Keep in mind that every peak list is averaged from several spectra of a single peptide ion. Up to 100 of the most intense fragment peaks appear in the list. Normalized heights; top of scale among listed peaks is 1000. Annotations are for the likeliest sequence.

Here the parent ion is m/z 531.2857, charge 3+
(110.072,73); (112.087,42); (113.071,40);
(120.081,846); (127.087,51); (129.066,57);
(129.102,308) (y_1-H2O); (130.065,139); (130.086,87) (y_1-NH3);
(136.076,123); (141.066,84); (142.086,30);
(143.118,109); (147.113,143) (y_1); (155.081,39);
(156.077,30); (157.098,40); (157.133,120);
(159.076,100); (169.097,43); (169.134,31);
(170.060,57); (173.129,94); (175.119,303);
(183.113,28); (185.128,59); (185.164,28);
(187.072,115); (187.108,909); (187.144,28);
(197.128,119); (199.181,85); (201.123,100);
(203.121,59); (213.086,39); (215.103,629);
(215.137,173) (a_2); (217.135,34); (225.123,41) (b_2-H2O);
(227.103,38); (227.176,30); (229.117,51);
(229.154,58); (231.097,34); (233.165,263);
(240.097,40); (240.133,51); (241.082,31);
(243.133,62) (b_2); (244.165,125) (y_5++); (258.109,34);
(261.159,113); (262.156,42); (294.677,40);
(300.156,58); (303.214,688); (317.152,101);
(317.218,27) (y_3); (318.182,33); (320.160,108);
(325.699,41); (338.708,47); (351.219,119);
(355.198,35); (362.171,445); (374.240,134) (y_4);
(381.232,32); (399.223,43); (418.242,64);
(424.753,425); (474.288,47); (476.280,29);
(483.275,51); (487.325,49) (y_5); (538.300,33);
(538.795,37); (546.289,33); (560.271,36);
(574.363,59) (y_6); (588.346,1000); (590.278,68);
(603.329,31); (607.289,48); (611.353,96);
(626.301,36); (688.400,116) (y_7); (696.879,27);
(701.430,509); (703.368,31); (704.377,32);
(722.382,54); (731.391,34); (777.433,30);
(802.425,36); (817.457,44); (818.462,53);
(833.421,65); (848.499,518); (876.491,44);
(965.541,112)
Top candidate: ELEK[Hex]LENSLGGIK
Chance of being right: 90%
PTMs: a hexose on K4; Elemental formula: C68H118N16O27; Matched intensity: 11%; Protein match: Small ribosomal subunit protein uS2 (rpsB, P0A7V0); Species: Escherichia coli

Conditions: Source organism: Escherichia coli. Frag. method: HCD.